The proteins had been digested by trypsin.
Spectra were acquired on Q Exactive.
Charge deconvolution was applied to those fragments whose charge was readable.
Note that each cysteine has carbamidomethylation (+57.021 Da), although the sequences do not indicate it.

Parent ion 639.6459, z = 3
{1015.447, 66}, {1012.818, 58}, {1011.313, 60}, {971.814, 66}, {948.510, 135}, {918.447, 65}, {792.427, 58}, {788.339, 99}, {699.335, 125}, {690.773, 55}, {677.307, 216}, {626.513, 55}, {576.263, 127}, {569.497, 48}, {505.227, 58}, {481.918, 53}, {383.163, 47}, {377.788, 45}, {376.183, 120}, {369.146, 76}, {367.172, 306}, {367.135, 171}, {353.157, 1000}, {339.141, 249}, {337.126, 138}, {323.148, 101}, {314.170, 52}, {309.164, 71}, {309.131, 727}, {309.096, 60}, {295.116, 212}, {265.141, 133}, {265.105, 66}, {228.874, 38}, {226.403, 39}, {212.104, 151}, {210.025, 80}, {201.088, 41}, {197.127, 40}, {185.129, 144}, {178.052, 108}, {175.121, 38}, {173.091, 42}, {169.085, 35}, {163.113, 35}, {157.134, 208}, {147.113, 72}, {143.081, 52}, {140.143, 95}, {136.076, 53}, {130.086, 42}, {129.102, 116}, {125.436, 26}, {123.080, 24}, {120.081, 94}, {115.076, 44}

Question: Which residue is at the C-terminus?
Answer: That is lysine (K).

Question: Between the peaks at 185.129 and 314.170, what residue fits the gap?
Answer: Gap of 129.041 observed, consistent with residue mass 129.043 for glutamate (E).

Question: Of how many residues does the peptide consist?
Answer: It contains 19 residues.

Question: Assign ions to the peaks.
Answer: 147.11: y1 +K, 376.18: y3 +ND, 505.23: y4 +E, 576.26: y5 +A, 677.31: y6 +T, 918.45: y8 +IQ, 185.13: b2 +IA, 314.17: b3 +E, 699.34: b7, 129.10: y1-H2O, 130.09: y1-NH3, 788.34: y7-NH3, 157.13: a2

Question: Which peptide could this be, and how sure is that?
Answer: {"IAEADAQAASAIQTAENDK": 0.99}